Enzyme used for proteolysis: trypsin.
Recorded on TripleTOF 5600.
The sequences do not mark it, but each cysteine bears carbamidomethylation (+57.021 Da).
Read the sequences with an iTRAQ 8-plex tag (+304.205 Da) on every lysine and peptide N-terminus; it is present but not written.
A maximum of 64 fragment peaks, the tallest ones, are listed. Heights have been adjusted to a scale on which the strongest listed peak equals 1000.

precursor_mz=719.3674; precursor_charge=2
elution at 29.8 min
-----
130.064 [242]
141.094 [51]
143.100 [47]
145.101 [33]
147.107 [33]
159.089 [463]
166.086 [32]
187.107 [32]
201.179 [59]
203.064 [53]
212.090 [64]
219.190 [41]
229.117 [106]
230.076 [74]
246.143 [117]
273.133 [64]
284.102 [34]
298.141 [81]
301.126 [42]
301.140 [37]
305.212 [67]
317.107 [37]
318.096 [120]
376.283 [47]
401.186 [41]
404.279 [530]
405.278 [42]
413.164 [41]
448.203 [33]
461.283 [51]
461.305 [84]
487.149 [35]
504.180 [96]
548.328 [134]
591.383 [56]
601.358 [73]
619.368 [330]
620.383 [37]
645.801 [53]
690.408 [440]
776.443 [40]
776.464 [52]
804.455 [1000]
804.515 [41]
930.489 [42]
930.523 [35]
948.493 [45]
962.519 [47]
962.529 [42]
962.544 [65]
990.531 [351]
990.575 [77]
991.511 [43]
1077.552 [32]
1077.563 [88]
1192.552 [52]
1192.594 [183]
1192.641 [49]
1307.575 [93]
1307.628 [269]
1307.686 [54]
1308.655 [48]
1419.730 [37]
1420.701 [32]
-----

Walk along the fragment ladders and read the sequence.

With a charge of 2+, the precursor at m/z 719.3674 amounts to 1436.720 Da as a neutral molecule.

b series, reading in from the N-terminus, initial value a proton (1.007):
b1 404.279: +403.272 = V with the terminal +304.21
b2 461.305: +57.026 = G
b3 548.328: +87.023 = S
b4 619.368: +71.040 = A
b5 690.408: +71.040 = A
b6 804.455: +114.047 = N
b7 990.531: +186.076 = W
b8 1077.563: +87.032 = S
b9 1192.594: +115.031 = maybe D
From the last b ion to the whole peptide (MH+, less water): 227.12 = a gap, perhaps A + R, or L/I + N, or Q + V

Together the steps give VGSAANWS{115.031}{227.12}, with each open stretch written as its mass.

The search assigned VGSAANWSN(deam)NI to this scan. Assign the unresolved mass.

N(deam) weighs 115.027, for the gap of 115.031.
NI weighs 227.127, for the gap of 227.12.
Its calculated mass is 1436.720 Da, and the precursor gives 1436.720.

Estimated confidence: firm, 98%
Fragment matches:
mz,ion
159.089,imm W
203.064,internal-SN(deam)
229.117,y2-17
230.076,internal-N(deam)N
246.143,y2
305.212,whole tag
317.107,internal-SN(deam)N
376.283,a1
404.279,b1
448.203,y4
461.305,b2
548.328,b3
601.358,b4-18
619.368,b4
690.408,b5
804.455,b6
962.529,a7
990.531,b7
1077.563,b8
1192.594,b9